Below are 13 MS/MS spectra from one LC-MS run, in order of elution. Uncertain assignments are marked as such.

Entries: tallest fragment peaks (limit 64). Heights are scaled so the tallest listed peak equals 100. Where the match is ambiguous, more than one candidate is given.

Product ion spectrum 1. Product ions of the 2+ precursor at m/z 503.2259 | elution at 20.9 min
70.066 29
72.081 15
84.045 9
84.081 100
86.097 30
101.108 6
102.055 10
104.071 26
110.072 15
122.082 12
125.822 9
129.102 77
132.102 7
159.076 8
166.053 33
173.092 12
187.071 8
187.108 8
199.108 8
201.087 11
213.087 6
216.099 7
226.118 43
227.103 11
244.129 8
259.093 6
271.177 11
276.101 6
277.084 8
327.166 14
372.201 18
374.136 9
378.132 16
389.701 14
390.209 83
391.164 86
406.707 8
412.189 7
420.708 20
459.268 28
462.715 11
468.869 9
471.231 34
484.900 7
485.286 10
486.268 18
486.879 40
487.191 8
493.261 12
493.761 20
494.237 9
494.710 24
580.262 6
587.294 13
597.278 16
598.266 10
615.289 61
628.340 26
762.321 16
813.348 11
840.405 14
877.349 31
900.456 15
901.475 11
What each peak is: y1 at 166.053, y3 at 391.164, y6 at 762.321, y7 at 877.349, b2 at 244.129, b5 at 615.289, b7 at 840.405, b7++ at 420.708, y1-CH4SO at 102.055, y2-H2O at 276.101, y2-NH3 at 277.084, y3-CH4SO at 327.166, y3-NH3 at 374.136, y7-CH4SO at 813.348, b2-H2O at 226.118, b2-NH3 at 227.103, b5-H2O at 597.278, b5-NH3 at 598.266, b7-NH3++ at 412.189, a1 at 101.108, a5 at 587.294, precursor-CH4SO++ at 471.231, precursor-NH3++ at 494.710, internal DFSH at 487.191, imm(P) at 70.066, imm(Q-NH3) at 84.045, imm(K-NH3) at 84.081, imm(H) at 110.072
Leading candidate: KDFSHPQM(+15.99) (prob. 0.99)
PTMs: oxidation on M8 | Elemental formula: C43H64N12O14S | Precursor error: -1.3 ppm

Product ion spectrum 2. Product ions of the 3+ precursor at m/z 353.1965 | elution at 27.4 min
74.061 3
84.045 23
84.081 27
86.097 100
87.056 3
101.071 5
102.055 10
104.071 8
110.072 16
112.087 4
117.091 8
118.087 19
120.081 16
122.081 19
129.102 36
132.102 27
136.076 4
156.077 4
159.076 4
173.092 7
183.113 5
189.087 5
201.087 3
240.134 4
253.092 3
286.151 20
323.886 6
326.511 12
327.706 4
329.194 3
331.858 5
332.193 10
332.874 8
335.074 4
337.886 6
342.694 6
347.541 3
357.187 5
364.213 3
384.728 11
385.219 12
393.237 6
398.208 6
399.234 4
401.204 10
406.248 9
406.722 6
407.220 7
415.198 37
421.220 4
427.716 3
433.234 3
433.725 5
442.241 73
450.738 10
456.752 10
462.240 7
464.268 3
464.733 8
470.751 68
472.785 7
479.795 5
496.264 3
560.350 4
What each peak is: y1 at 118.087, b2 at 286.151, b3 at 385.219, b5++ at 327.706, b6++ at 384.728, b7++ at 442.241, b8++ at 470.751, b7-H2O++ at 433.234, b7-NH3++ at 433.725, b8-NH3++ at 462.240, imm(E-H2O) at 84.045, imm(L/I) at 86.097, imm(N) at 87.056, imm(E) at 102.055, imm(R-NH3) at 112.087
Leading candidate: REVIRNDGV (prob. 0.99)
PTMs: none | Elemental formula: C43H76N16O15 | Precursor error: +0.1 ppm

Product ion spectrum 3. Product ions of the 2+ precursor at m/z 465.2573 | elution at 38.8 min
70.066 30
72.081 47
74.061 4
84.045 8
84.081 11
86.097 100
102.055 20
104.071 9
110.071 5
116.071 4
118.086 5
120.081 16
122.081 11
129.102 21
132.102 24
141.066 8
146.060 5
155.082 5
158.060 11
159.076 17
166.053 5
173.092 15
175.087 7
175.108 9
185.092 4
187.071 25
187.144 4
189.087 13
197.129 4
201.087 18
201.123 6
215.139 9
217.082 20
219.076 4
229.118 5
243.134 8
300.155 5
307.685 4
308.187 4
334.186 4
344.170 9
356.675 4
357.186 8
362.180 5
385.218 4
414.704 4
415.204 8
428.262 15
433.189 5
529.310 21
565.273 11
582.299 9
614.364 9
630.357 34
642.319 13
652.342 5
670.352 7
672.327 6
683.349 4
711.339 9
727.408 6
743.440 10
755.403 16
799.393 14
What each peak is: y1 at 118.086, y4 at 428.262, y5 at 529.310, y6 at 630.357, y7 at 743.440, b2 at 187.071, b3 at 300.155, a2 at 159.076, internal GP at 155.082, internal IT-CO at 187.144, internal IT-H2O at 197.129, internal IT at 215.139, internal EI at 243.134, imm(P) at 70.066, imm(V) at 72.081, imm(T) at 74.061, imm(E-H2O) at 84.045, imm(L/I) at 86.097, imm(E) at 102.055
Leading candidate: GEITTGPRV (prob. 0.95)
PTMs: none | Elemental formula: C39H68N12O14 | Precursor error: +2.4 ppm

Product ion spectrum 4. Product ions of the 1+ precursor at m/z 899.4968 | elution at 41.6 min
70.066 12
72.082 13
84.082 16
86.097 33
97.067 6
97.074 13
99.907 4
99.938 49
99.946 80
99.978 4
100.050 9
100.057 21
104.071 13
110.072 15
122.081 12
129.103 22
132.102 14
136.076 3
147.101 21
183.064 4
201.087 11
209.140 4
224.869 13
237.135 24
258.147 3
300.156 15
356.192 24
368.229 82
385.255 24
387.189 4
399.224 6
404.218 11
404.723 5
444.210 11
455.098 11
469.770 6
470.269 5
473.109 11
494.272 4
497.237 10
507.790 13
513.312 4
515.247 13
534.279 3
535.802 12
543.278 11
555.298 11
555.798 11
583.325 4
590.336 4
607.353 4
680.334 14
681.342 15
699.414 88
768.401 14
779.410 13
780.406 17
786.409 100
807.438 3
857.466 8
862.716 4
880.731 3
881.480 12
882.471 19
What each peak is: y1 at 132.102, y3 at 385.255, y4 at 513.312, y6 at 699.414, b2 at 201.087, b3 at 300.156, b4 at 387.189, b5 at 515.247, b7 at 768.401, y5-NH3 at 583.325, b5-H2O at 497.237, precursor-H2O at 881.480, precursor-NH3 at 882.471, internal EVSQ at 444.210, imm(P) at 70.066, imm(V) at 72.082, imm(L/I) at 86.097
Leading candidate: AEVSQPRL (prob. 0.98)
PTMs: none | Elemental formula: C38H66N12O13 | Precursor error: +2.5 ppm

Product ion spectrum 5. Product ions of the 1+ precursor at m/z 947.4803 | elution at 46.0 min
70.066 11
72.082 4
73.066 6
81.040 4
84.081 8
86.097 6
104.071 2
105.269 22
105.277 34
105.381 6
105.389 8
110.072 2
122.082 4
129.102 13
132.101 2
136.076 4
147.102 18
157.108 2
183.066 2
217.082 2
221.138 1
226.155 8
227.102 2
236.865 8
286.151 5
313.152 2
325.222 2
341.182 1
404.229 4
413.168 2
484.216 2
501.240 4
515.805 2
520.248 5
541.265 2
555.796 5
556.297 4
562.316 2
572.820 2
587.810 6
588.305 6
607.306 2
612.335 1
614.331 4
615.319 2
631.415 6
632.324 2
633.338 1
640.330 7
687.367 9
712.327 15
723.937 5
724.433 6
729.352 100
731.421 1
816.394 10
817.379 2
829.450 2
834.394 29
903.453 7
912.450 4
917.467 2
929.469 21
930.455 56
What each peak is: y1 at 132.101, b2 at 286.151, b4 at 501.240, b5 at 614.331, b6 at 729.352, b7 at 816.394, b4-NH3 at 484.216, b6-NH3 at 712.327, precursor-H2O at 929.469, precursor-NH3 at 930.455, imm(L/I) at 86.097
Leading candidate: RETNLDSL (prob. 0.95)
PTMs: none | Elemental formula: C38H66N12O16 | Precursor error: +1.1 ppm

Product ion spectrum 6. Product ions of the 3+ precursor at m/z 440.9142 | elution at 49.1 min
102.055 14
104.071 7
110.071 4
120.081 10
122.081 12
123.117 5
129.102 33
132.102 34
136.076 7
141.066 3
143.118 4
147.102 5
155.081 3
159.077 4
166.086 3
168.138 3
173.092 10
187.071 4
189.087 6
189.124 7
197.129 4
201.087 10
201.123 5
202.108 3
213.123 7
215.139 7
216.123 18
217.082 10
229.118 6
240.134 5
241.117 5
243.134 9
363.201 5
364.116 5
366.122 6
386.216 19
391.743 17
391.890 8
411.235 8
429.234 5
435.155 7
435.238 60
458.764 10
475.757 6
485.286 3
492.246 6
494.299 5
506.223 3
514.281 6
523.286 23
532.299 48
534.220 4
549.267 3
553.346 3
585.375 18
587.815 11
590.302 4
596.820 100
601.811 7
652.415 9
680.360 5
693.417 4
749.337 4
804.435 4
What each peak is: y1 at 166.086, y6++ at 411.235, y7++ at 475.757, y8++ at 532.299, y9++ at 596.820, y4-NH3 at 590.302, y6-NH3 at 804.435, y9-H2O++ at 587.815, b2-H2O at 240.134, b2-NH3 at 241.117, precursor-NH3+++ at 435.238, internal TL-H2O at 197.129, internal TL at 215.139, internal EL at 243.134, imm(E) at 102.055, imm(F) at 120.081
Leading candidate: KELETLRERF (prob. 0.98)
PTMs: none | Elemental formula: C58H97N17O18 | Precursor error: +0.8 ppm

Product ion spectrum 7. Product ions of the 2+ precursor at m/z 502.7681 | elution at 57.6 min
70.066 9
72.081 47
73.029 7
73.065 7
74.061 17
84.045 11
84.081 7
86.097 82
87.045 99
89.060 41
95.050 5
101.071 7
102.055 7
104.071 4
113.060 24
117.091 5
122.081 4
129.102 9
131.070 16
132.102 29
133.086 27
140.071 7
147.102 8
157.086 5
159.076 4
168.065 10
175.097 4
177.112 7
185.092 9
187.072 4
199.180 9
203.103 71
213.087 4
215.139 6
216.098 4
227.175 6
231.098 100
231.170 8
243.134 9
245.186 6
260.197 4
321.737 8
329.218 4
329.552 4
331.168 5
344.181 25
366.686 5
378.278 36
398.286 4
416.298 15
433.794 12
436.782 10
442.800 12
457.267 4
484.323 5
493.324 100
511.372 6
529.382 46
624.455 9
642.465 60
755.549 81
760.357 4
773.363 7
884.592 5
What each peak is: y1 at 132.102, y2 at 231.170, b2 at 231.098, b2-H2O at 213.087, a1 at 74.061, a2 at 203.103, imm(V) at 72.081, imm(E-H2O) at 84.045, imm(L/I) at 86.097, imm(Q) at 101.071, imm(E) at 102.055
Leading candidate: TEQTVSQVL (prob. 0.75)

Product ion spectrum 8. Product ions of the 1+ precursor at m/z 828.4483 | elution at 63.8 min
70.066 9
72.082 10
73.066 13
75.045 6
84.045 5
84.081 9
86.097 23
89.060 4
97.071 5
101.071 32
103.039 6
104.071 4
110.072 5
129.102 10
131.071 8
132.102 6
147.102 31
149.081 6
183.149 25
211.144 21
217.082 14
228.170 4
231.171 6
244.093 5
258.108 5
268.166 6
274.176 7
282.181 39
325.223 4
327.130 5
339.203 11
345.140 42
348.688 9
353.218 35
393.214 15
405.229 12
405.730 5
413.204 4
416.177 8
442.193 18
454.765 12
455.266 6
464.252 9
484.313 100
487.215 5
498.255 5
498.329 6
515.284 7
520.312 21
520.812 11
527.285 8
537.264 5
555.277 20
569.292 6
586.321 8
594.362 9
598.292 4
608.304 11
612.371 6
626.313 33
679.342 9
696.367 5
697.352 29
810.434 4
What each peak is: y1 at 132.102, y3 at 274.176, y5 at 484.313, y6 at 612.371, b2 at 217.082, b3 at 345.140, b4 at 442.193, b5 at 555.277, b6 at 626.313, b7 at 697.352, b5-H2O at 537.264, b6-H2O at 608.304, b7-H2O at 679.342, a5 at 527.285, precursor-H2O at 810.434, internal PI-CO at 183.149, internal PI at 211.144, internal EQ at 258.108, internal PIA at 282.181, internal QPI at 339.203, internal PIAA at 353.218, imm(P) at 70.066, imm(E-H2O) at 84.045, imm(L/I) at 86.097, imm(Q) at 101.071
Leading candidate: SEQPIAAL (prob. 0.99)
PTMs: none | Elemental formula: C36H61N9O13 | Precursor error: +2.6 ppm

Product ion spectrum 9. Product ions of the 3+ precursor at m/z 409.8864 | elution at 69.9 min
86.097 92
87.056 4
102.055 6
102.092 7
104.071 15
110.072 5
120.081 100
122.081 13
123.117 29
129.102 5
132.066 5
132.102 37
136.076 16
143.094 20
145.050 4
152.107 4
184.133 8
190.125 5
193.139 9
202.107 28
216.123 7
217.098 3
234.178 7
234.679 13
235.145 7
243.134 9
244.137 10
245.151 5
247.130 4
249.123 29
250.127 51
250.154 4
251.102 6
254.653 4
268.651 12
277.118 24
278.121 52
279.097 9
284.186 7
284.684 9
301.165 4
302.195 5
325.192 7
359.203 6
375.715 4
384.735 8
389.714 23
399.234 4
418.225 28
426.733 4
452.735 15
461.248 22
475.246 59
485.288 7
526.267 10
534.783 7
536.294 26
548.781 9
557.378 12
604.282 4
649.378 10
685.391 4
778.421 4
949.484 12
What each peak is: y1 at 132.102, b3 at 399.234, b4 at 536.294, b4++ at 268.651, b5 at 649.378, b5++ at 325.192, b6 at 778.421, b6++ at 389.714, b7++ at 418.225, b8 at 949.484, b8++ at 475.246, b9++ at 548.781, internal EL at 243.134, imm(L/I) at 86.097, imm(N) at 87.056, imm(E) at 102.055, imm(H) at 110.072, imm(F) at 120.081
Leading candidate: RELHLEGNFL (prob. 0.99)
PTMs: none | Elemental formula: C55H86N16O16 | Precursor error: -2.8 ppm

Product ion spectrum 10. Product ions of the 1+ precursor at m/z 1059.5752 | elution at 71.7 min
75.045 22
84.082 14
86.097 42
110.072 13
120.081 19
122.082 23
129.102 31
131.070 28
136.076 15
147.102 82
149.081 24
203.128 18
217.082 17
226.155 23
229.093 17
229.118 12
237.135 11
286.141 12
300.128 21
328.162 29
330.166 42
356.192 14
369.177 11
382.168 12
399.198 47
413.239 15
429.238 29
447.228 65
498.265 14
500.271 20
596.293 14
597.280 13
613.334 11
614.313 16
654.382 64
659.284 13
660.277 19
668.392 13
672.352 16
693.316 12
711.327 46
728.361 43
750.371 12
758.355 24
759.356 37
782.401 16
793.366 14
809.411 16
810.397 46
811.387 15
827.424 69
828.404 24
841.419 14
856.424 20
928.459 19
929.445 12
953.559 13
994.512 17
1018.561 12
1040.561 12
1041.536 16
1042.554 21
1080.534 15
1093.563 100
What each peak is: b2 at 217.082, b3 at 330.166, b4 at 429.238, b5 at 500.271, b6 at 614.313, b7 at 728.361, b8 at 827.424, y6-H2O at 613.334, b7-NH3 at 711.327, b8-H2O at 809.411, b8-NH3 at 810.397, internal ANN at 300.128, internal NNV at 328.162, internal VANN at 399.198, internal ELVA at 413.239, imm(L/I) at 86.097
Leading candidate: SELVANNVTL (prob. 0.90)
PTMs: none | Elemental formula: C45H78N12O17 | Precursor error: +6.7 ppm

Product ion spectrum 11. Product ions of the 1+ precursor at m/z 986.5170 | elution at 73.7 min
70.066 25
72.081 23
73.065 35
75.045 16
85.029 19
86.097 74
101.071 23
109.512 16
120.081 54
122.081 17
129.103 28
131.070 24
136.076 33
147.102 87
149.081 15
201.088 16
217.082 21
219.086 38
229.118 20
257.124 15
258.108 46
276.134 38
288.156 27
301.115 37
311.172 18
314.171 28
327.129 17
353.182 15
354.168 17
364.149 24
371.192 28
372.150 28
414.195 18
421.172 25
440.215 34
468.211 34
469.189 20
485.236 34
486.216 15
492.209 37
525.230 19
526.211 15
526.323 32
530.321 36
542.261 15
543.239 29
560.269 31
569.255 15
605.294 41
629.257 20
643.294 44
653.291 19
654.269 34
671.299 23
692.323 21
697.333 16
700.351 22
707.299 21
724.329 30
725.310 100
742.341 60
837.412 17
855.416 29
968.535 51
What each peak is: b2 at 258.108, b3 at 371.192, b4 at 486.216, b5 at 543.239, b6 at 671.299, b7 at 742.341, b8 at 855.416, b4-H2O at 468.211, b4-NH3 at 469.189, b5-H2O at 525.230, b5-NH3 at 526.211, b6-H2O at 653.291, b6-NH3 at 654.269, b7-H2O at 724.329, b7-NH3 at 725.310, b8-H2O at 837.412, a1 at 101.071, internal GQA at 257.124, internal DGQ at 301.115, internal DGQA at 372.150, internal IDGQ at 414.195, imm(L/I) at 86.097
Leading candidate: QEIDGQALL (prob. 0.99)
PTMs: none | Elemental formula: C42H71N11O16 | Precursor error: +1.7 ppm

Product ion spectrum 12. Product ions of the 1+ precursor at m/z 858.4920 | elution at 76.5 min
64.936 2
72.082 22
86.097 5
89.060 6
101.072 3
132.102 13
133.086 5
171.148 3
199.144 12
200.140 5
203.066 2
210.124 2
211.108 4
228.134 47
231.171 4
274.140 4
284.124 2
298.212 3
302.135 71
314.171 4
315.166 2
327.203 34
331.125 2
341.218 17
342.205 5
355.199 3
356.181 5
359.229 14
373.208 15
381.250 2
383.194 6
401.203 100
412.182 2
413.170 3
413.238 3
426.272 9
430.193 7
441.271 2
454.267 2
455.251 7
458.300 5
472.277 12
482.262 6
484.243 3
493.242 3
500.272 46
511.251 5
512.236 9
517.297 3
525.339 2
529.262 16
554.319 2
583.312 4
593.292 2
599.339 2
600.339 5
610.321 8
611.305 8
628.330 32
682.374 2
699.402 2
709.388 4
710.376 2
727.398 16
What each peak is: y1 at 132.102, y2 at 231.171, y3 at 359.229, y4 at 458.300, b2 at 203.066, b3 at 302.135, b4 at 401.203, b5 at 500.272, b6 at 628.330, b7 at 727.398, y3-H2O at 341.218, y4-NH3 at 441.271, b4-H2O at 383.194, b5-H2O at 482.262, b6-H2O at 610.321, b6-NH3 at 611.305, b7-H2O at 709.388, b7-NH3 at 710.376, a3 at 274.140, a4 at 373.208, a5 at 472.277, a6 at 600.339, a7 at 699.402, internal VV-CO at 171.148, internal VV at 199.144, internal VQ-CO at 200.140, internal VQ at 228.134, internal VVV at 298.212, internal DVV at 314.171, internal VVQ at 327.203, internal DVVV at 413.238, internal VVVQ at 426.272, imm(V) at 72.082, imm(L/I) at 86.097, imm(Q) at 101.072
Leading candidate: SDVVVQVL (prob. 0.99)
PTMs: none | Elemental formula: C38H67N9O13 | Precursor error: -1.3 ppm

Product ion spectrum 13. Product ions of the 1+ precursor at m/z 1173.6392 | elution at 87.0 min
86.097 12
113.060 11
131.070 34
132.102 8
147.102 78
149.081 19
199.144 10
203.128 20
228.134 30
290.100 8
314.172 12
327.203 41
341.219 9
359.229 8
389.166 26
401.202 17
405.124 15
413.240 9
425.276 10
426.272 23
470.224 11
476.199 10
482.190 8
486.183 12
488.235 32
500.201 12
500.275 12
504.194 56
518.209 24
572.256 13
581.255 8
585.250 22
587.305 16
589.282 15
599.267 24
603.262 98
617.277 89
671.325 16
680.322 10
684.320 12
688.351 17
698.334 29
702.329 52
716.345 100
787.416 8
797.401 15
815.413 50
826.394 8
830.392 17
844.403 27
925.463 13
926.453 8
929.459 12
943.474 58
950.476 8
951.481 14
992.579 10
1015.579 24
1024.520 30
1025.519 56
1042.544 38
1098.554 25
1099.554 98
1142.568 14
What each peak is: y1 at 132.102, y3 at 359.229, b5 at 518.209, b6 at 617.277, b7 at 716.345, b8 at 815.413, b9 at 943.474, b10 at 1042.544, y3-H2O at 341.219, b5-H2O at 500.201, b6-H2O at 599.267, b7-H2O at 698.334, b8-H2O at 797.401, b9-H2O at 925.463, b9-NH3 at 926.453, b10-NH3 at 1025.519, a6 at 589.282, a7 at 688.351, a8 at 787.416, internal DSS at 290.100, internal DVV at 314.172, internal VVQ at 327.203, internal SSDV at 389.166, internal SDVV at 401.202, internal DSSD at 405.124, internal DVVV at 413.240, internal VVVQ at 426.272, imm(L/I) at 86.097
Leading candidate: IDSSDVVVQVL (prob. 0.98)
PTMs: none | Elemental formula: C51H88N12O19 | Precursor error: +2.6 ppm

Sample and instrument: The material is from Homo sapiens. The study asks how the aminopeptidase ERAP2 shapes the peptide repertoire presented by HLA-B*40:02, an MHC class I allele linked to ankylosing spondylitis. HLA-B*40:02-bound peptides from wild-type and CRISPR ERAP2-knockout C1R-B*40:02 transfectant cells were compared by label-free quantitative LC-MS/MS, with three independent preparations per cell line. Sample conditions: strain: HMy2.C1R transfected with HLA-B*40:02; material: B lymphoblastoid cells; extract: HLA class I-bound peptides (W6/32 immunoaffinity, acid elution). There was no protease digestion in this experiment. Instrument: Q Exactive (fragmentation by HCD).